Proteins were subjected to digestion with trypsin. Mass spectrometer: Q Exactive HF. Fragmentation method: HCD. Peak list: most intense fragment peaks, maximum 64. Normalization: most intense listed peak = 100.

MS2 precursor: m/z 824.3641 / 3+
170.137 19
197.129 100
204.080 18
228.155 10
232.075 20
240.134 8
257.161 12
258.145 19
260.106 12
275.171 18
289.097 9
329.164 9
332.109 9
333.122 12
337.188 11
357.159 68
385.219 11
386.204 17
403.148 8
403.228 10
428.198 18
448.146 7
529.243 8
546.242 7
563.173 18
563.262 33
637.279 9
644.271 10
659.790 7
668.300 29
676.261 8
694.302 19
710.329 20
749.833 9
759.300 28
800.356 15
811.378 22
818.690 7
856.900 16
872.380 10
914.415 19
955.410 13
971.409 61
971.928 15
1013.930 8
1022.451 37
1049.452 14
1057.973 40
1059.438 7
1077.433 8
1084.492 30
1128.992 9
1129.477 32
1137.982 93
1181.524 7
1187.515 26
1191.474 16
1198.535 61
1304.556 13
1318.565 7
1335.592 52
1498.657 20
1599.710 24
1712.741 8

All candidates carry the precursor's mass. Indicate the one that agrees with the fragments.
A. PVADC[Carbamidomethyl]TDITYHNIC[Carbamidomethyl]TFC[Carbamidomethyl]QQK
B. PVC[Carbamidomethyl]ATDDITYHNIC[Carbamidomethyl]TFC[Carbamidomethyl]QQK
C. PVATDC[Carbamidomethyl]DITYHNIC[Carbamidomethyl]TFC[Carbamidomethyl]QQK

B - PVC[Carbamidomethyl]ATDDITYHNIC[Carbamidomethyl]TFC[Carbamidomethyl]QQK. In terms of matched b and y ions, the counts are 24 for A, 30 for B and 24 for C.

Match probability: 0.99
Peaks accounted for:
y2: 275.17
y3: 403.23
y4: 563.26
y5: 710.33
y6: 811.38
y7: 971.41
y8: 1084.49
y9: 1198.54
y10: 1335.59
y10(2+): 668.30
y11: 1498.66
y11(2+): 749.83
y12: 1599.71
y12(2+): 800.36
y13(2+): 856.90
y14(2+): 914.42
y15(2+): 971.93
y16(2+): 1022.45
y17(2+): 1057.97
y18(2+): 1137.98
y19(2+): 1187.52
b2: 197.13
b3: 357.16
b4: 428.20
b5: 529.24
b6: 644.27
b7: 759.30
b8: 872.38
b11(2+): 637.28
b12(2+): 694.30
y2-H2O: 257.16
y2-NH3: 258.15
y3-H2O: 385.22
y3-NH3: 386.20
y10-NH3: 1318.57
y10-NH3(2+): 659.79
y16-NH3(2+): 1013.93
y17-NH3(2+): 1049.45
y18-NH3(2+): 1129.48
a3: 329.16
parent-NH3(3+): 818.69
internal C[Carbamidomethyl]A-CO: 204.08
internal C[Carbamidomethyl]A: 232.08
internal VC[Carbamidomethyl]: 260.11
internal C[Carbamidomethyl]Q: 289.10
internal TDD: 332.11
internal C[Carbamidomethyl]AT: 333.12
internal ATDD: 403.15